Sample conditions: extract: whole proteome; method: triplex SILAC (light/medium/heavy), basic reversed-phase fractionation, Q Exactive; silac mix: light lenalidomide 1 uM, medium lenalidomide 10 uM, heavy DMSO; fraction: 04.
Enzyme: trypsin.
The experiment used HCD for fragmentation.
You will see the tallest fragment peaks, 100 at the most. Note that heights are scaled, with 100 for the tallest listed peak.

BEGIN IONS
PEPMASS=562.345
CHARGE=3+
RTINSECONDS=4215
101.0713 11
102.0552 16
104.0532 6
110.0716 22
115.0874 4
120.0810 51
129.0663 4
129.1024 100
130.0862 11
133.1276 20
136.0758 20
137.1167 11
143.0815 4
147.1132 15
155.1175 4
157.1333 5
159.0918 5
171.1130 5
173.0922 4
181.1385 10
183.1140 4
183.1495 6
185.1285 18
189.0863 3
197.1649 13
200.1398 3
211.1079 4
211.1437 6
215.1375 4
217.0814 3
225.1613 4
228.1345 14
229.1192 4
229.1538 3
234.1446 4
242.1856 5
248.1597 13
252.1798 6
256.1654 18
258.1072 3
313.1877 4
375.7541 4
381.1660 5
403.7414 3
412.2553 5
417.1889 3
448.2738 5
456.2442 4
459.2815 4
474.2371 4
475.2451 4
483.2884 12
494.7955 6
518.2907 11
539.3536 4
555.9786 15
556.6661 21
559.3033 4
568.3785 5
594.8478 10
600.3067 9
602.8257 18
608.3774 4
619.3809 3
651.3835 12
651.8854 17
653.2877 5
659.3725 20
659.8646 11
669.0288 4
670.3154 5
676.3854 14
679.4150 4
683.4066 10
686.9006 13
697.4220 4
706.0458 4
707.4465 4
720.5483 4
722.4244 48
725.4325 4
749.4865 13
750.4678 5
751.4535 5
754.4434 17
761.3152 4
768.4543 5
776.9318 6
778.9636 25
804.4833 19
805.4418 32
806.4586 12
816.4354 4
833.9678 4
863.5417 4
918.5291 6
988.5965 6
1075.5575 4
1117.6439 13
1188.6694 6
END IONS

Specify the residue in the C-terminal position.
K = lysine.

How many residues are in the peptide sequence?
16 residues in total.

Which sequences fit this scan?
KLAALAEALKEVSLTK - 0.99

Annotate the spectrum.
{"102.0552": "Imm-E", "129.1024": "y1-H2O", "130.0862": "y1-NH3", "147.1132": "y1", "225.1613": "b2-NH3", "242.1856": "b2", "248.1597": "y2", "256.1654": "LAA internal", "448.2738": "y4", "459.2815": "y8++", "556.6661": "p-NH3+++", "568.3785": "b6", "594.8478": "y11++", "619.3809": "b12++", "651.3835": "y12++", "651.8854": "y12++ M+1", "659.3725": "y6-NH3", "676.3854": "y6", "679.4150": "b7-H2O", "686.9006": "y13++", "697.4220": "b7", "722.4244": "y14++", "768.4543": "b8", "778.9636": "y15++", "804.4833": "y7", "863.5417": "b9-H2O", "988.5965": "y9", "1117.6439": "y10", "1188.6694": "y11"}